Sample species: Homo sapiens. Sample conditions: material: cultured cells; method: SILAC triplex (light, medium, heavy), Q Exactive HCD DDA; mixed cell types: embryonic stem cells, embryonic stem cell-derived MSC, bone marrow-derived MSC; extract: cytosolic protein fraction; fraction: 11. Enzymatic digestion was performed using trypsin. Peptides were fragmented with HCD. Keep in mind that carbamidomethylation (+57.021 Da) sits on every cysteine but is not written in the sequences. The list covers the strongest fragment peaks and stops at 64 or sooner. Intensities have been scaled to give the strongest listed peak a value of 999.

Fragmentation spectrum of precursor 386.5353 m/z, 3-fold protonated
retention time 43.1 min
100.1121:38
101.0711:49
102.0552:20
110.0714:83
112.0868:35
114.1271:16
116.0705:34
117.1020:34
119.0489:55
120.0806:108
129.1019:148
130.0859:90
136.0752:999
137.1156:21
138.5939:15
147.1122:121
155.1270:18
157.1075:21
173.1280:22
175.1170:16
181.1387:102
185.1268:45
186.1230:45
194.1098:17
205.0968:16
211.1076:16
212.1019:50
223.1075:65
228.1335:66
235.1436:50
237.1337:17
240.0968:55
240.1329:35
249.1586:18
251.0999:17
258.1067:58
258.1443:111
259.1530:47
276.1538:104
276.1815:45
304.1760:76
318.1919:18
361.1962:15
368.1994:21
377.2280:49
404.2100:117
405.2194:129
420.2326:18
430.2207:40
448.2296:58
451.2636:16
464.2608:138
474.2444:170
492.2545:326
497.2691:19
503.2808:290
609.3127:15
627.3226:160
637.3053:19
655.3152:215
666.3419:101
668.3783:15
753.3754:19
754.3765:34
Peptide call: RFTSYVQEK
Estimated confidence: 99%
Mods: none; Chemical formula: C52H80N14O16; Monoisotopic mass: 1156.5877 Da; Intensity explained: 79%; Protein: Ceramide transfer protein (CERT1, Q9Y5P4); Protein positions: 608-616
Ions assigned:
* 147.1122 = y1 +K
* 276.1538 = y2 +E
* 404.2100 = y3 +Q
* 503.2808 = y4 +V
* 666.3419 = y5 +Y
* 753.3754 = y6 +S
* 304.1760 = b2 +RF
* 405.2194 = b3 +T
* 492.2545 = b4 +S
* 655.3152 = b5 +Y
* 754.3765 = b6 +V
* 129.1019 = y1-H2O
* 130.0859 = y1-NH3
* 258.1443 = y2-H2O
* 194.1098 = b3-H2O²⁺
* 474.2444 = b4-H2O
* 637.3053 = b5-H2O
* 276.1815 = a2
* 377.2280 = a3
* 464.2608 = a4
* 627.3226 = a5
* 223.1075 = internal SY-CO
* 228.1335 = internal VQ
* 240.0968 = internal QE-H2O
* 251.0999 = internal SY
* 258.1067 = internal QE
* 101.0711 = imm Q
* 102.0552 = imm E
* 112.0868 = imm R-NH3
* 120.0806 = imm F
* 136.0752 = imm Y